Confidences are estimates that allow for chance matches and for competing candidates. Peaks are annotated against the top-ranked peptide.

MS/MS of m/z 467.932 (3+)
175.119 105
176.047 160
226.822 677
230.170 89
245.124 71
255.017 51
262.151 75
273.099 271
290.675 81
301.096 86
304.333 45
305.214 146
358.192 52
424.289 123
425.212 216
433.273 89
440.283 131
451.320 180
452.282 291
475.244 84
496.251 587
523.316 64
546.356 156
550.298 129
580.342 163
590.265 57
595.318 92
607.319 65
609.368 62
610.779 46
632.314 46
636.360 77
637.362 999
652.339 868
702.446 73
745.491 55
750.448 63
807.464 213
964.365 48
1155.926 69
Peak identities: 175.119 is y1 | 245.124 is y2-NH3 | 262.151 is y2 | 305.214 is cleaved tag | 424.289 is a1 | 425.212 is y3 | 452.282 is b1 | 496.251 is y4 | 523.316 is b2 | 580.342 is b3 | 595.318 is y5 | 609.368 is a4 | 637.362 is b4 | 652.339 is y6 | 750.448 is b5 | 807.464 is b6
Potential peptides:
#1 [TMTpro]-FAGGIGVAYSR (almost certain)
Modified residues: a TMTpro tag on the N-terminus
Formula: C58[13C]7H101N15[15N]2O17
Calculated monoisotopic mass: 1400.7737 Da
Matched intensity: 59%
Bonds covered: 10 of 10
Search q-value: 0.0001
Protein match: Ribonucleoside-diphosphate reductase (nrdA, Q6MLM3)
Protein positions: 246-256
Taxon: Bdellovibrio bacteriovorus
Precursor neutral mass: 1400.774 Da
Order not fixed by the main ion series: none

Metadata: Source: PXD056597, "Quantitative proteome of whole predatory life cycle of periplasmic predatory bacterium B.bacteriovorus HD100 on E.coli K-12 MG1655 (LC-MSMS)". Sample species: Bdellovibrio bacteriovorus HD100. Sample details: strain: HD100 and K-12 MG1655; material: cell pellet; genotype: wild type; medium: Ca/HEPES buffer. Digestion: trypsin. Recorded on Orbitrap Fusion Lumos.